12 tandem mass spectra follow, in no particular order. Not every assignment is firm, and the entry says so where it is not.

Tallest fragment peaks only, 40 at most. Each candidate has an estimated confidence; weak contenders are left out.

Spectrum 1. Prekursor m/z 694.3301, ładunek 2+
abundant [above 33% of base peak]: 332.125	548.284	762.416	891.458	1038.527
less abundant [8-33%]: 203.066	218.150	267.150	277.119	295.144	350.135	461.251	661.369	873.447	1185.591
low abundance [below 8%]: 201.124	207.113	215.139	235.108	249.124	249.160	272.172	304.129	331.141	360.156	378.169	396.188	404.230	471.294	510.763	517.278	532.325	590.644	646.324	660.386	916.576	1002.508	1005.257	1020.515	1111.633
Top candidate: DSFFETLSGWAK
Match probability: 99%
Fragment ions: 218.150 = y2+, 404.230 = y3+, 461.251 = y4+, 548.284 = y5+, 661.369 = y6+, 762.416 = y7+, 891.458 = y8+, 1038.527 = y9+, 1185.591 = y10+, 203.066 = b2+, 350.135 = b3+, 201.124 = y2-NH3+, 873.447 = y8-H2O+, 1020.515 = y9-H2O+, 510.763 = y9-H2O++, 332.125 = b3-H2O+, 207.113 = int. SF-CO, 215.139 = int. TL, 235.108 = int. SF, 249.124 = int. FE-CO, 267.150 = int. FF-CO, 277.119 = int. FE, 295.144 = int. FF, 331.141 = int. SGW, 360.156 = int. FET-H2O, 378.169 = int. FET

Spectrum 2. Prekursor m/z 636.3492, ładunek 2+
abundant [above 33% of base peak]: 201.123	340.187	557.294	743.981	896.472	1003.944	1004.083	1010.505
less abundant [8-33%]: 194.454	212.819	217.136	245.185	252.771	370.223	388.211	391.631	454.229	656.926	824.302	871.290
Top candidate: TVIENPLEMLL
Match probability: 90%
Fragment ions: 245.185 = y2+, 201.123 = b2+, 557.294 = b5+, 896.472 = b8+, 1010.505 = b9-NH3+, 340.187 = int. PLE, 454.229 = int. IENP

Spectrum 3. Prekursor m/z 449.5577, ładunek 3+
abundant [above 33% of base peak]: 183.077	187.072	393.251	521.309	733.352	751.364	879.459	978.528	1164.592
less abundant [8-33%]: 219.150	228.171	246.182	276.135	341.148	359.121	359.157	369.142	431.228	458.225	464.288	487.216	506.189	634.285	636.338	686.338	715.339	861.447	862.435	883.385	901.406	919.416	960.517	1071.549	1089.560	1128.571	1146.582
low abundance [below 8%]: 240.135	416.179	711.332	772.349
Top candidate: EANGLSLEEAWK
Match probability: 60%
Not ruled out: GNSTRGGANRGGSR (confidence 10%)
The fragments do not clearly separate these candidates.
Fragment ions, assuming the first: 862.435 = y7+, 1146.582 = y10+, 1128.571 = y10-H2O+, 183.077 = b2-H2O+

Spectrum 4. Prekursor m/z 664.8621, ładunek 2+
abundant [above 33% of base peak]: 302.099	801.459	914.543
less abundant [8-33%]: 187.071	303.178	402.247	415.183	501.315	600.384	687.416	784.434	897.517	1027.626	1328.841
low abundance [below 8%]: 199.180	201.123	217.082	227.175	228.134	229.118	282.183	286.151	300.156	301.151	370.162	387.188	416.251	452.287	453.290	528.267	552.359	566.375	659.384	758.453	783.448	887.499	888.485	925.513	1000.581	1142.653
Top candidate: DADLLNSVVVQR
Match probability: 99%
Fragment ions: 303.178 = y2+, 402.247 = y3+, 501.315 = y4+, 600.384 = y5+, 687.416 = y6+, 801.459 = y7+, 914.543 = y8+, 1027.626 = y9+, 1142.653 = y10+, 187.071 = b2+, 302.099 = b3+, 415.183 = b4+, 528.267 = b5+, 286.151 = y2-NH3+, 783.448 = y7-H2O+, 784.434 = y7-NH3+, 897.517 = y8-NH3+, 387.188 = a4+, 199.180 = int. LL-CO, 201.123 = int. DL-CO, 227.175 = int. LL, 228.134 = int. LN, 229.118 = int. DL, 300.156 = int. ADL, 301.151 = int. NSV

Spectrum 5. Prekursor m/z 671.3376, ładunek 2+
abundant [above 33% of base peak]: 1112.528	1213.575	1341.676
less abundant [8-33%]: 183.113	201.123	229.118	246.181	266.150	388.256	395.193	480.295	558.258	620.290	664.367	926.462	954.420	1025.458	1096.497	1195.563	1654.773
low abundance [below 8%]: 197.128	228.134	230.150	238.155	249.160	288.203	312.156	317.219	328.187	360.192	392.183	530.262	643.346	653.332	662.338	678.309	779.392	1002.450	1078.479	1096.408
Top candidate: KTGEFDFEAAVK
Match probability: 99%
Fragment ions: 246.181 = y2+, 317.219 = y3+, 388.256 = y4+, 664.367 = y6+, 779.392 = y7+, 926.462 = y8+, 1112.528 = y10+, 1213.575 = y11+, 230.150 = b2+, 678.309 = b6+, 954.420 = b8+, 1025.458 = b9+, 1096.497 = b10+, 1195.563 = b11+, 1078.479 = b10-H2O+, 662.338 = p-H2O++, 1341.676 = p+

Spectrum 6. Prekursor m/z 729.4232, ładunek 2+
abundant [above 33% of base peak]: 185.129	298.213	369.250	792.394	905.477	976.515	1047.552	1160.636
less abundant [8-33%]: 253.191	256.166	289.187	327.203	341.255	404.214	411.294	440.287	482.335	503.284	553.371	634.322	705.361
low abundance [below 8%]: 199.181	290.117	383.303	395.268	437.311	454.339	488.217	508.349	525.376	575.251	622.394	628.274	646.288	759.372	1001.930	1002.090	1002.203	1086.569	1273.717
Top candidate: IAILAAISAMVDAAK
Match probability: 99%
Fragment ions: 289.187 = y3+, 404.214 = y4+, 503.284 = y5+, 634.322 = y6+, 705.361 = y7+, 792.394 = y8+, 905.477 = y9+, 976.515 = y10+, 1047.552 = y11+, 1160.636 = y12+, 1273.717 = y13+, 185.129 = b2+, 298.213 = b3+, 411.294 = b4+, 482.335 = b5+, 553.371 = b6+, 383.303 = a4+, 454.339 = a5+, 525.376 = a6+, 256.166 = int. LAA, 290.117 = int. SAM, 369.250 = int. AILA

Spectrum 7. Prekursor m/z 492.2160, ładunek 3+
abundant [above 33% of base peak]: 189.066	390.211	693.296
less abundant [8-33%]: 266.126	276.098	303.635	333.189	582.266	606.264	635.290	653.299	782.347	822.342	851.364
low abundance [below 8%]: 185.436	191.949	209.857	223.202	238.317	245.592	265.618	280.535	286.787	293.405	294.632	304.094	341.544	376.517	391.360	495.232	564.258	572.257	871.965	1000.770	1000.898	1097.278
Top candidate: YDEAITYNEDNK
Match probability: 60%
Fragment ions: 782.347 = y6+, 693.296 = b6+

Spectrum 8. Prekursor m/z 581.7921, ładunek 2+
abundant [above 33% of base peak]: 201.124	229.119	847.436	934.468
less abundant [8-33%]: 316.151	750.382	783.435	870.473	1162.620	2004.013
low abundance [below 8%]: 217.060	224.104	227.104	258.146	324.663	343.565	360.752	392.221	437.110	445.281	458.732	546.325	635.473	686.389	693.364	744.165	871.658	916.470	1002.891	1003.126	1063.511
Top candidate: VESPGM[+15.9949]TGQIK
Match probability: 99%
Fragment ions: 445.281 = y4+, 546.325 = y5+, 693.364 = y6+, 750.382 = y7+, 847.436 = y8+, 934.468 = y9+, 1063.511 = y10+, 229.119 = b2+, 316.151 = b3+, 686.389 = y7-CH4SO+, 783.435 = y8-CH4SO+, 870.473 = y9-CH4SO+, 458.732 = y9-H2O++, 201.124 = a2+

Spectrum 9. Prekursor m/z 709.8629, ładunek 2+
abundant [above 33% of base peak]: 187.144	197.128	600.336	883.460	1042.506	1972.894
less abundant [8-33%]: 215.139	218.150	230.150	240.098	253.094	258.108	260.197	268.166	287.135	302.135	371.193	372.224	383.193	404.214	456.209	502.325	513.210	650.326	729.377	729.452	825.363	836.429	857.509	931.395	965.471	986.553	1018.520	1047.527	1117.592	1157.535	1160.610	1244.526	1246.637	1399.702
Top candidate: TAEMEQQVEILK
Match probability: 99%
Fragment ions: 260.197 = y2+, 502.325 = y4+, 729.452 = y6+, 857.509 = y7+, 986.553 = y8+, 1117.592 = y9+, 1246.637 = y10+, 302.135 = b3+

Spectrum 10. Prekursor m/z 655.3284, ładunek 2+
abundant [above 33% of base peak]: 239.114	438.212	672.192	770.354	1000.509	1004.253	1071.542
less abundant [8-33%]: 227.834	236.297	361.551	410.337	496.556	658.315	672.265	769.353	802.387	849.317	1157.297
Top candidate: THAQITPEQER
Match probability: 90%
Fragment ions: 658.315 = y5+, 1000.509 = y8+, 1071.542 = y9+, 239.114 = b2+, 438.212 = b4+

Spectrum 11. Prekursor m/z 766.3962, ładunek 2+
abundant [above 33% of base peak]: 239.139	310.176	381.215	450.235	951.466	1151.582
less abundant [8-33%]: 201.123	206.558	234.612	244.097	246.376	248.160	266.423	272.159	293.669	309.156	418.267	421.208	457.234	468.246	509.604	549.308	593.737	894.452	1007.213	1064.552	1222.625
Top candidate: VMSKM[+15.9949]GISTLASYK
Match probability: 50%
Not ruled out: VM[+15.9949]SKMGISTLASYK (confidence 10%)
Positional isomers that this scan does not fully resolve.
Fragment ions, assuming the first: 310.176 = y2+, 468.246 = y4+, 951.466 = b9+, 1064.552 = b10+, 1222.625 = b12+, 450.235 = y4-H2O+, 201.123 = int. IS, 272.159 = int. LAS

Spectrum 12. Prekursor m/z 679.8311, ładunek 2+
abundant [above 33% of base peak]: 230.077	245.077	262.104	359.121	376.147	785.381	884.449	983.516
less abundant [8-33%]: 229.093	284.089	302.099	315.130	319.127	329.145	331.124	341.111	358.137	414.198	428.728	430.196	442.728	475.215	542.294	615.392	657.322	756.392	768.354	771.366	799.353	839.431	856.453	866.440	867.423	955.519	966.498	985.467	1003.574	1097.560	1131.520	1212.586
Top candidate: INDKGEQVVGGNE
Match probability: 99%
Fragment ions: 262.104 = y2+, 319.127 = y3+, 376.147 = y4+, 475.215 = y5+, 1131.520 = y11+, 657.322 = b6+, 785.381 = b7+, 884.449 = b8+, 442.728 = b8++, 983.516 = b9+, 1097.560 = b11+, 245.077 = y2-NH3+, 302.099 = y3-NH3+, 358.137 = y4-H2O+, 359.121 = y4-NH3+, 768.354 = b7-NH3+, 866.440 = b8-H2O+, 867.423 = b8-NH3+, 966.498 = b9-NH3+, 856.453 = a8+, 955.519 = a9+, 229.093 = int. GGN, 230.077 = int. ND, 315.130 = int. GEQ, 414.198 = int. GEQV, 430.196 = int. DKGE

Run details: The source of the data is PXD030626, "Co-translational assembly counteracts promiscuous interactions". Derived from Saccharomyces cerevisiae. Strep-Tactin affinity pull-down eluates reduced (TCEP), alkylated (IAA), S-trap tryptic digestion, OASIS desalting; nano-LC C18 (50 cm) 90 min gradient, data-dependent HCD on Orbitrap Fusion Lumos. The enzyme used for digestion was trypsin. The data come from Orbitrap Fusion Lumos. The peak lists were processed by MaxQuant, which moves fragments of known charge to their 1+ m/z.